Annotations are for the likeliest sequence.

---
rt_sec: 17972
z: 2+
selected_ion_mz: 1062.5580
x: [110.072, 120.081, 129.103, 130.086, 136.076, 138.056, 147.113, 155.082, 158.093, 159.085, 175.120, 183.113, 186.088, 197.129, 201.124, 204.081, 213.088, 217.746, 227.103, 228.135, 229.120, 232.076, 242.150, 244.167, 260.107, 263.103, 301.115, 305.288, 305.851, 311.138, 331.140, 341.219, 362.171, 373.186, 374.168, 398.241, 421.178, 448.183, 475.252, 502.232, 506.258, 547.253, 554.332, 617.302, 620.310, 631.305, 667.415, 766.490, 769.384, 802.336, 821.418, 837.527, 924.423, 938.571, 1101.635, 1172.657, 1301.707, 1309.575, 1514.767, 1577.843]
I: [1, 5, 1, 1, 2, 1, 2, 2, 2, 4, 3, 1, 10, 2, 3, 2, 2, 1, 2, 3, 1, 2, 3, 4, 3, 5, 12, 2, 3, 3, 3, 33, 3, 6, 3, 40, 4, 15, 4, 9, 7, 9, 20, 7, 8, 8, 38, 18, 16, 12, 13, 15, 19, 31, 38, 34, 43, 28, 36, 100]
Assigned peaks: 120.081 imm F; 129.103 y1-H2O+; 130.086 y1-NH3+; 136.076 imm Y; 147.113 y1+; 155.082 GP internal; 158.093 a2+; 186.088 b2+; 244.167 y2+; 263.103 DF internal; 301.115 b3+; 341.219 y3+; 362.171 DFV internal; 398.241 y4+; 448.183 b4+; 547.253 b5+; 554.332 y6+; 667.415 y7+; 766.490 y8+; 837.527 y9+; 938.571 y10+; 1101.635 y11+; 1301.707 y13+
Suggested sequence: NADFVYLEAYTAVLGVGPPK - very high
Formula: C100H150N22O29; Calculated monoisotopic mass: 2123.0939 Da; Precursor error: +3.5 ppm; Bonds covered: 15 of 19; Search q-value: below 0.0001; Precursor neutral mass: 2123.101 Da

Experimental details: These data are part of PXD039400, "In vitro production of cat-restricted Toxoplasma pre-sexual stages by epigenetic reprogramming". Species listed for the study: Homo sapiens and Toxoplasma gondii RH. The sample: strain: RH AP2XII-1 mAID / AP2XI-2 mAID; material: infected human foreskin fibroblast cells; genotype: AP2XII-1 and AP2XI-2 conditional double knockdown (auxin-inducible degron); treatment: indole-3-acetic acid (AP2 depletion); time: 48 h; medium: DMEM with 10% fetal bovine serum. Digestion of the proteins employed trypsin. MS used: Q Exactive HF.